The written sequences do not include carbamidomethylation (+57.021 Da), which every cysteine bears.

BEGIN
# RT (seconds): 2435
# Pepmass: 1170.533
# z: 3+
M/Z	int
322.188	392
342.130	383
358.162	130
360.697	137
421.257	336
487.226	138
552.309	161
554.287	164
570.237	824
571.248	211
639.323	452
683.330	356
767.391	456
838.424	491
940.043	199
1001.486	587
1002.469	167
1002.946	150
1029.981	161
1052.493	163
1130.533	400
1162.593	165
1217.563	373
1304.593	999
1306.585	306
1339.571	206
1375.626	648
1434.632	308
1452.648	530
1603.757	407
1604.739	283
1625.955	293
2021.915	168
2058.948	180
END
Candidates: {"TLVEESSFDTDDLPDEIDLASSEYAQSMVFR": 0.90}
Mods: none
Molecular formula: C151H229N35O59S
Calculated monoisotopic mass: 3508.5716 Da
Species: Myxococcus xanthus
Precursor neutral mass: 3508.577 Da
Order not fixed by the main ion series: T1-D12, P14-I17, D18-L19, S27-M28, F30-R31
Assigned peaks: y2+ = 322.19; int(PDE) = 342.13; int(VEE) = 358.16; y3+ = 421.26; b5-H2O+ = 554.29; int(PDEID) = 570.24; y5+ = 639.32; y6+ = 767.39; y7+ = 838.42; y8+ = 1001.49; y9+ = 1130.53; y10+ = 1217.56; y11+ = 1304.59; b12+ = 1339.57; y12+ = 1375.63; b13-H2O+ = 1434.63; b13+ = 1452.65; y14+ = 1603.76

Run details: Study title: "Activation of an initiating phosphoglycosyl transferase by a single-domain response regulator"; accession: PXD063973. Organism of origin: Myxococcus xanthus DK 1622. Sample details: strain: DK1622 background; material: cells. Enzyme: trypsin. Precursors were fragmented using HCD; instrument: Orbitrap Exploris 480.